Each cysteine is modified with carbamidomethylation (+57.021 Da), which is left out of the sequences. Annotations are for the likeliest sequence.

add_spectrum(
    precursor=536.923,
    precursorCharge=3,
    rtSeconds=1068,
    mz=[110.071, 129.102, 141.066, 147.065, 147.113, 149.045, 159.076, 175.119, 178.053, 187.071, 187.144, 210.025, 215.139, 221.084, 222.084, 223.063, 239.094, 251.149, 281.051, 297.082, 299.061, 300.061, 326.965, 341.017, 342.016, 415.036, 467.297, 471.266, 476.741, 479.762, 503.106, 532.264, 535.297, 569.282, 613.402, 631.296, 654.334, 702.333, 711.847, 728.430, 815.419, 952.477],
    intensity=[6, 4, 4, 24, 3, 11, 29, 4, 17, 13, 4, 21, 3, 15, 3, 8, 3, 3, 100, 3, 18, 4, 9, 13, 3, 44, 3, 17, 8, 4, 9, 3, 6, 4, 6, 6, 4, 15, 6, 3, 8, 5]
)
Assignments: 175.119 [y1], 471.266 [y5], 631.296 [y6], 702.333 [y7], 815.419 [y8], 952.477 [y9], 476.741 [y9 2+], 569.282 [y11 2+], 654.334 [y13 2+], 711.847 [y14 2+], 187.071 [b2], 159.076 [a2], 110.071 [Imm-H]
Top candidate: DADGLGQHLACPGAAR
Posterior probability: 99%
Modified residues: only the fixed ones | Chemical formula: C65H105N23O23S | Calculated mass: 1607.7474 Da | Intensity explained: 26% | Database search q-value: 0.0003 | Observed mass: 1607.747 Da | Stretches of unproven order: D1-A2, G4-L5, G6-Q7, P12-A15

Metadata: Sample details: material: biological traces on historical clothing; extract: SDS-PAGE single band, trypsin digest. Cleavage enzyme: trypsin. MS instrument: Orbitrap Astral.